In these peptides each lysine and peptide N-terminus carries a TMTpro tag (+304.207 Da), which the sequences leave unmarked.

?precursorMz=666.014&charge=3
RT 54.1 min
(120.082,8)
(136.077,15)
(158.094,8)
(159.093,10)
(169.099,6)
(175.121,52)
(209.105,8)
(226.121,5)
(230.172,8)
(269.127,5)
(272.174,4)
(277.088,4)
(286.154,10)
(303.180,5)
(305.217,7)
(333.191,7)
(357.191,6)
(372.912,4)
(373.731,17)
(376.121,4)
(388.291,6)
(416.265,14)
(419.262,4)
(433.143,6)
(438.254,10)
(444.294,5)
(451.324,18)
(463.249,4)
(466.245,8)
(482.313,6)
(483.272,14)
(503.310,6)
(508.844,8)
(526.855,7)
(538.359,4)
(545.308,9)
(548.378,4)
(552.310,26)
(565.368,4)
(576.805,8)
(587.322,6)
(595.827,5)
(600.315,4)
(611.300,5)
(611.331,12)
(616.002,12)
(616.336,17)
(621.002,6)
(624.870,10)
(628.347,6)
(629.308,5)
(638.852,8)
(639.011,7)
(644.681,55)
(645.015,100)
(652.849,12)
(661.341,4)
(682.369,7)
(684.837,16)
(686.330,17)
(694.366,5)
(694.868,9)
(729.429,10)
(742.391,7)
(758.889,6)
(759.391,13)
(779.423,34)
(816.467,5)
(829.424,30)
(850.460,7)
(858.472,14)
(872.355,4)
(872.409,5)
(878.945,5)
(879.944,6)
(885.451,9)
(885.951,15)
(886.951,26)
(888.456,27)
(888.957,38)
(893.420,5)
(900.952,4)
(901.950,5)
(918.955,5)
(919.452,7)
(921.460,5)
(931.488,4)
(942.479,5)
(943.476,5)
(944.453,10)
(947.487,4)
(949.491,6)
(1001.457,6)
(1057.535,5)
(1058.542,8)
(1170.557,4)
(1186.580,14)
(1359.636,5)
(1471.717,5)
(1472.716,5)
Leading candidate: RIGDELDSNM(+15.99)ELQR
Reliability: 99%
Chemical formula: C75[13C]7H139N23[15N]2O30S
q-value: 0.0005
Source protein: Apoptosis regulator BAX (Bax, Q07813)
Protein's organism: Mus musculus
Measured neutral mass: 1995.020 Da
Order not fixed by the main ion series: R1-D4, L6-D7
Peak assignments: {"precursor-CH4SO^3 M+1": 645.015, "precursor-CH4SO^3": 644.681, "y1": 175.121, "y7-CH4SO": 829.424, "b7^2": 552.310, "b4^2": 373.731, "y3": 416.265, "b5-NH3": 858.472, "y10-CH4SO": 1186.580, "b9^2": 652.849, "y8-CH4SO": 944.453, "b5^2": 438.254, "y2-NH3": 286.154, "b4-NH3": 729.429, "y4": 545.308, "y1-NH3": 158.094, "cleaved tag": 305.217, "y6-CH4SO": 742.391, "y5-CH4SO": 628.347, "y2": 303.180, "y13-CH4SO M+1": 1472.716, "y13-CH4SO": 1471.717, "y9-CH4SO": 1057.535, "y7": 893.420, "b8^2": 595.827}

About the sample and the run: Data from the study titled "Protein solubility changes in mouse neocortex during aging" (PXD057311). Sample source (organism): Mus musculus. Neocortex tissue fractions run on short gels, in-gel trypsin digestion, TMT 18-plex labelling, pooling, basic pH reverse phase fractionation, nano C18 LC-MS/MS (90 min gradient) in data-dependent HCD mode on an Orbitrap. Sample details: run type: fraction series; material: neocortex; fraction: basic pH fraction 42. Peptides were produced with trypsin as the protease. Spectra were acquired by HCD fragmentation; the instrument was Orbitrap Exploris 480.